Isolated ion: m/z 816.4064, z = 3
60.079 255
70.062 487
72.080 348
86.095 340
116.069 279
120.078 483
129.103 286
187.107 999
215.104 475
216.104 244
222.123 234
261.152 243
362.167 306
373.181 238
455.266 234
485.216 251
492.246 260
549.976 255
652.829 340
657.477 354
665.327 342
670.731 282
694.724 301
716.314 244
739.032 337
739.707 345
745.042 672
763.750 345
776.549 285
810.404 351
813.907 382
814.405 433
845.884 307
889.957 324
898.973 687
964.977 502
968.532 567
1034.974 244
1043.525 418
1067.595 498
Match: DVFGTMGLSDQ(deam)DIVALSGGHTLGR (confidence 80%)
Precursor neutral mass: 2446.197 Da
Peak labels:
ion	m/z
imm. V	72.080
imm. L/I	86.095
imm. F	120.078
a2	187.107
b2	215.104
b3	362.167
y22³⁺	745.042
precursor-H2O³⁺	810.404
y16²⁺	813.907
y16²⁺ M+1	814.405
y18-H2O²⁺	889.957
y18²⁺	898.973
y10	968.532
y21²⁺	1043.525
y11	1067.595

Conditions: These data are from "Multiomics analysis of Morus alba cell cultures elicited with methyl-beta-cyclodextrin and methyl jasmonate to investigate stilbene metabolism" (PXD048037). Derived from Morus alba. Sample details: material: suspension culture cells; extract: total protein, phenol extraction, tryptic digest; time: 24 h. Digest: trypsin. Acquisition details: instrument 6550 iFunnel Q-TOF LC/MS, fragmentation CID.